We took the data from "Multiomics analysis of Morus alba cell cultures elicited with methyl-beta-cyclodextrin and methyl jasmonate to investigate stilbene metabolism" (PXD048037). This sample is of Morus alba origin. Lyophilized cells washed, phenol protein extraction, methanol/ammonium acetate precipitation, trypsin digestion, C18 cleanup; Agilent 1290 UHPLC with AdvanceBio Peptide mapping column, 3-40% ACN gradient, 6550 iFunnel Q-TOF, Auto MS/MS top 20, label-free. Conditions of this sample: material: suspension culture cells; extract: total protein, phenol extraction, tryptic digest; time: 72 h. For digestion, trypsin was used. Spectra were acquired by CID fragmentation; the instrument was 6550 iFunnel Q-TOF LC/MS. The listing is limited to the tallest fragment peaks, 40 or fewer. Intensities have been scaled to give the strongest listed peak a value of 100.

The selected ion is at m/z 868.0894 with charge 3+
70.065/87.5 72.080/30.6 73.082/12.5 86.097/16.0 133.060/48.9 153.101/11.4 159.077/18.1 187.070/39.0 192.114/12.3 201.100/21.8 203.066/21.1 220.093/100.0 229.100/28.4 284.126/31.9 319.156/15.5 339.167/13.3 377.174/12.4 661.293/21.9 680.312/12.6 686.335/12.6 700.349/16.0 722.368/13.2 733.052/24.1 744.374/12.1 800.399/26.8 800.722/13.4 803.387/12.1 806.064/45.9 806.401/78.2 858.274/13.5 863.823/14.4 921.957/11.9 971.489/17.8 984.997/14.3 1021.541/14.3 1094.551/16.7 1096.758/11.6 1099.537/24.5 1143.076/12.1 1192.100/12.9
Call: DAPMFVVGVNEHEYKPELDIVSN
Assignment confidence: probable, 90%
Formula: C116H176N28O38S
Precursor mass error: +1.6 ppm
Bonds covered: 9 of 22
Neutral mass: 2601.246 Da
Termini: one end was not made by the enzyme
Assignments: 70.07 imm P, 72.08 imm V, 86.10 imm L/I, 133.06 y1, 159.08 a2, 187.07 b2, 203.07 y2-NH3, 220.09 y2, 229.10 PM internal, 284.13 b3, 319.16 y3, 661.29 b6, 722.37 y12^2, 806.06 y21^3, 806.40 y21^3 M+1, 921.96 y16^2, 971.49 y17^2, 1094.55 y19^2, 1192.10 b21^2